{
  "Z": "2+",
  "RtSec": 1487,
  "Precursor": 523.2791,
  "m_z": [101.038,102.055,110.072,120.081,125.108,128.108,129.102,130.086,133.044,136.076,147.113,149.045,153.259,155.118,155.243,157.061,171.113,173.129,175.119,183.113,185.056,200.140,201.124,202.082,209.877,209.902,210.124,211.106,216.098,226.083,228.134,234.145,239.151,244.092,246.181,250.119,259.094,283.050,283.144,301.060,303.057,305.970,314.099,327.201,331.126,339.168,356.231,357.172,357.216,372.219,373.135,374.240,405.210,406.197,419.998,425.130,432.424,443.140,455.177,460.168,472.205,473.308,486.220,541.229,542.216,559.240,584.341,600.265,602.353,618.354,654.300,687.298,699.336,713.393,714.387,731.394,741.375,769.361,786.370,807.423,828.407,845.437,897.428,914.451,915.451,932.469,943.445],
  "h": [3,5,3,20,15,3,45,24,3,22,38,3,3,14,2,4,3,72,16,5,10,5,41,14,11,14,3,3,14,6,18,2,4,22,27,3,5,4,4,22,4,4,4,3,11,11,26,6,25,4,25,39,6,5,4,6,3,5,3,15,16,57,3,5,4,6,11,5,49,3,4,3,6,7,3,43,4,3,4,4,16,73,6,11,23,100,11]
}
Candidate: LSNEEVQVK
Probability correct: 0.99
Monoisotopic mass: 1044.5451 Da
Error: -1.4 ppm
Matched intensity: 72%
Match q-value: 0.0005
Order not fixed by the main ion series: none
Peak identities: 147.113: y1; 246.181: y2; 374.240: y3; 473.308: y4; 602.353: y5; 731.394: y6; 845.437: y7; 932.469: y8; 201.124: b2; 129.102: y1-H2O; 130.086: y1-NH3; 356.231: y3-H2O; 357.216: y3-NH3; 584.341: y5-H2O; 828.407: y7-NH3; 914.451: y8-H2O; 915.451: y8-NH3; 183.113: b2-H2O; 173.129: a2; 200.140: VQ-CO internal; 202.082: SN internal; 216.098: NE-CO internal; 226.083: NE-H2O internal; 228.134: VQ internal; 244.092: NE internal; 259.094: EE internal; 327.201: VQV internal; 331.126: SNE internal; 373.135: NEE internal; 460.168: SNEE internal; 472.205: NEEV internal; 486.220: EEVQ internal; 102.055: imm E

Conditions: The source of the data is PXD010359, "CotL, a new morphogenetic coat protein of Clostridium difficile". The sample analysed here came from Clostridioides difficile 630. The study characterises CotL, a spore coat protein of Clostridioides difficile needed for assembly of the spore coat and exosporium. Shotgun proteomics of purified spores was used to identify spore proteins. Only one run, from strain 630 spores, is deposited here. Sample details: strain: 630; material: spores; extract: total spore proteins, urea 8 M. Peptides were produced with trypsin as the protease. Setup: Q Exactive HF, HCD.